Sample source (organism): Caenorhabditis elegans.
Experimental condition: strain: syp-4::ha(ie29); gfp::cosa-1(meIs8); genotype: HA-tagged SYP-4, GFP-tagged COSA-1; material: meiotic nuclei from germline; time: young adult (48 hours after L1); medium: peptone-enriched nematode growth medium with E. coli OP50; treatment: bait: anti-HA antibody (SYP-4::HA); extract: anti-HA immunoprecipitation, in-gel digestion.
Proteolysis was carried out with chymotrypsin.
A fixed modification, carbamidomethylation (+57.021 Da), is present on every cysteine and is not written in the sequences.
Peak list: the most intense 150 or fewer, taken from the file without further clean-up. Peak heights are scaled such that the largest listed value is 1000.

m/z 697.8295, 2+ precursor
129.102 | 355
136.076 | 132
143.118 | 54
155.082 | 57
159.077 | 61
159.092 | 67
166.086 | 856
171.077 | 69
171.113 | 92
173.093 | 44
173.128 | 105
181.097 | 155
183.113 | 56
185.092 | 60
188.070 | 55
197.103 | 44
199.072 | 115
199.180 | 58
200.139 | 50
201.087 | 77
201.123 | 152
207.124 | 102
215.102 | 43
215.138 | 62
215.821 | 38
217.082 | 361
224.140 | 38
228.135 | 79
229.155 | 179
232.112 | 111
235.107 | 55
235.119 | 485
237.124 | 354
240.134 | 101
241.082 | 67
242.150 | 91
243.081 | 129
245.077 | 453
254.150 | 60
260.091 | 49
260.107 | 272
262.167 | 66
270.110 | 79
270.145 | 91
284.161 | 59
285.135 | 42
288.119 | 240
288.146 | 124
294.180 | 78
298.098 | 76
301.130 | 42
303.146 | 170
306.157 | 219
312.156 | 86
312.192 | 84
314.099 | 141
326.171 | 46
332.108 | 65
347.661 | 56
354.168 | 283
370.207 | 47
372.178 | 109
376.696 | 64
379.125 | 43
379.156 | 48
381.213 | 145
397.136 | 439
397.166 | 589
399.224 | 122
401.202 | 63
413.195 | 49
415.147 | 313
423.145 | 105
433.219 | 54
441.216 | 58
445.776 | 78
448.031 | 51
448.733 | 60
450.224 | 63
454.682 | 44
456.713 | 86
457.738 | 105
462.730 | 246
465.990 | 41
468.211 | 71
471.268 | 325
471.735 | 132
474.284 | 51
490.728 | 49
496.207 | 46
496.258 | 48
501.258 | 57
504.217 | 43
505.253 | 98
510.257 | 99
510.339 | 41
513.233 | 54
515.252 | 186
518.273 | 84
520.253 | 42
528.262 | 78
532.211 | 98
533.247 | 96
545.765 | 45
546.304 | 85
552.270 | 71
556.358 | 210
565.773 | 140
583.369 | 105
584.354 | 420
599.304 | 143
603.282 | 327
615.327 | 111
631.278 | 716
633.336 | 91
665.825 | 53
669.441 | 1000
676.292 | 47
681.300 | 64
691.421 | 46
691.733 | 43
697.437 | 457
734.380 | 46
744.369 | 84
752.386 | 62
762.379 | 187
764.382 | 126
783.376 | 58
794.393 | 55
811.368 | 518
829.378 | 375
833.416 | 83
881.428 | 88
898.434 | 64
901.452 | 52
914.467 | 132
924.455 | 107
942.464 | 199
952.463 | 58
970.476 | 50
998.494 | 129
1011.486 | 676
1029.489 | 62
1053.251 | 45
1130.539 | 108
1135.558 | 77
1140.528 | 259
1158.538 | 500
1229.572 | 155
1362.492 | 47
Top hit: VCHPHPTLSEAF
Assignment confidence: 0.99
Alternatives: none in contention
Elemental formula: C62H91N17O18S
Calculated mass: 1393.6449 Da
Precursor error: -0.3 ppm
Bonds covered: 8 of 11
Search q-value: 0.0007
Protein's organism: Caenorhabditis elegans
Cleavage: one end was not made by the enzyme
Stretches of unproven order: V1-C2, P4-H5, P6-T7
Annotated peaks: [(166.086, "y1"), (631.278, "b5"), (1011.486, "b9-H2O"), (397.166, "b3"), (811.368, "b7-H2O"), (1158.538, "b10"), (829.378, "b7"), (237.124, "y2"), (603.282, "a5"), (260.107, "b2"), (1140.528, "b10-H2O"), (462.730, "b8-H2O^2+"), (288.119, "internal SEA"), (942.464, "b8"), (515.252, "b9^2+"), (1229.572, "b11"), (599.304, "internal PTLSEA"), (471.735, "b8^2+"), (914.467, "a8"), (998.494, "y9"), (764.382, "y7"), (399.224, "internal PTLS"), (232.112, "a2"), (372.178, "internal HPH"), (1130.539, "a10"), (924.455, "b8-H2O"), (532.211, "internal CHPH"), (633.336, "internal PHPTLS"), (546.304, "internal PHPTL"), (312.192, "internal PTL"), (270.110, "internal SEA-H2O"), (294.180, "internal PTL-H2O"), (1135.558, "y10"), (401.202, "internal LSEA"), (1029.489, "b9"), (433.219, "internal PHPT"), (379.156, "b3-H2O")]